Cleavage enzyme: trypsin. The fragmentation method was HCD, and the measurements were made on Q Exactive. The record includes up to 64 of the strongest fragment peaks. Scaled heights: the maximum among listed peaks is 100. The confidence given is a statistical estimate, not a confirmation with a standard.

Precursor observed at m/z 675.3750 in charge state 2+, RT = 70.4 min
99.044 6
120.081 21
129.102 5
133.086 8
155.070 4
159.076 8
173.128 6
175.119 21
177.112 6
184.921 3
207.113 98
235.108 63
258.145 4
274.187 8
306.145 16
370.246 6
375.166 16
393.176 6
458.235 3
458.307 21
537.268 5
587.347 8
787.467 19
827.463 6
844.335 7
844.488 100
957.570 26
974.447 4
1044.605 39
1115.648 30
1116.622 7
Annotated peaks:
175.12 y1 +R
274.19 y2 +V
458.31 y4 +AL
587.35 y5 +E
787.47 y7 +LS
844.49 y8 +G
957.57 y9 +L
1044.61 y10 +S
1115.65 y11 +A
235.11 b2 +SF
306.15 b3 +A
393.18 b4 +S
370.25 y3-NH3
827.46 y8-NH3
375.17 b4-H2O
207.11 a2
159.08 int(AS)
258.15 int(SLG)
120.08 F immonium
Assignment: SFASLGLSEALVR (99%)
Modified residues: none | Formula: C60H100N16O19 | Calculated monoisotopic mass: 1348.7351 Da | Matched intensity: 89% | Backbone bonds with an ion: 9 of 12 | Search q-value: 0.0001 | Neutral mass: 1348.735 Da | Order not fixed by the main ion series: S1-F2, L7-S8, A10-L11